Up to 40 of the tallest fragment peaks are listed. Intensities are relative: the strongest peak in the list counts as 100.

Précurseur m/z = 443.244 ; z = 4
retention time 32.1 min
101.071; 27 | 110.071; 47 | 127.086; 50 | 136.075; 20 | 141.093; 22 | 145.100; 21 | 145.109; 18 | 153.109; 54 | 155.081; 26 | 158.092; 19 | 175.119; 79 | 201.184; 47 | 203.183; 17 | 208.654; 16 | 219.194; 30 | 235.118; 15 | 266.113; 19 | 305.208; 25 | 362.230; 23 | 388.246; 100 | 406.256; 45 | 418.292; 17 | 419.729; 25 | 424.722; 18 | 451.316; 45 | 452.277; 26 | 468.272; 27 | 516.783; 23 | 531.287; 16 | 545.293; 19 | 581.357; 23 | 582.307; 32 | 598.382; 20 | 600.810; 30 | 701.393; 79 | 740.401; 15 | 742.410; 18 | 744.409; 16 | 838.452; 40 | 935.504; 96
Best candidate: (itraq8)-TFQGPPHGIQVER
Certainty: 0.99
Formula: C72[13C]7H124N23[15N]O22 | Calculated mass: 1768.9527 Da | Intensity explained: 42% | Backbone bonds with an ion: 8 of 12 | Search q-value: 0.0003 | Observed mass: 1768.947 Da | Residues the ladder does not order: F2-Q3, G8-I9, Q10-E12
Peaks accounted for:
  935.504 y8+
  175.119 y1+
  701.393 y6+
  110.071 imm(H)
  406.256 b1+
  838.452 y7+
  600.810 y11-NH3++
  101.071 imm(Q)
  419.729 y7++
  516.783 y9++
  545.293 y10++
  158.092 y1-NH3+
  531.287 y4+

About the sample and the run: Species: Triticum aestivum. Experimental condition: strain: near-isogenic line pair qDSI.4B.1-8; material: flag leaf; time: 7 days after anthesis; fraction: 8. enzyme=trypsin. Spectra were acquired on Q Exactive HF.